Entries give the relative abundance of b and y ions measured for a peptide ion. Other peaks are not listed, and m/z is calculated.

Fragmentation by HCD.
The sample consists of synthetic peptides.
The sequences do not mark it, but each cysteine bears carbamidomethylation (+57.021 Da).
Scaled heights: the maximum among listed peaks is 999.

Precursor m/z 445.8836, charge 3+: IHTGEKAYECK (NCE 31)
147.113 163 y1
251.150 696 b2
300.128 51 y4++
307.143 599 y2
335.647 29 y5++
352.198 84 b3
369.201 27 b7++
399.694 94 y6++
436.186 212 y3
464.216 17 y7++
492.726 237 y8++
538.262 117 b5
543.250 999 y9++
599.249 535 y4
611.780 407 y10++
666.357 27 b6
670.286 466 y5
798.381 102 y6
927.424 22 y7
984.445 89 y8
1085.493 27 y9

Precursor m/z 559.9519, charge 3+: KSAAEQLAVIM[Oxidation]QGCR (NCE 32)
175.119 104 y1
244.129 17 b5++
308.158 172 b6++
334.136 115 y5++
335.150 73 y2
358.208 67 b4
364.701 158 b7++
390.678 255 y6++
392.171 385 y3
400.219 161 b8++
440.212 34 y7++
449.753 29 b9++
487.251 167 b5
520.230 791 y4
615.310 724 b6
667.265 934 y5
672.353 22 b13++
728.394 614 b7
780.349 791 y6
799.431 999 b8
879.418 449 y7
898.499 742 b9
950.455 242 y8
1011.583 130 b10
1063.539 22 y9

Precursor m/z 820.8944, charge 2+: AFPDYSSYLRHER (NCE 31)
175.119 284 y1
219.113 50 b2
437.238 20 y6++
441.220 104 y3
480.754 30 y7++
524.270 33 y8++
605.802 999 y9++
711.842 724 y11++
785.376 65 y12++
1200.568 25 b10
1422.676 37 y11
1466.670 127 b12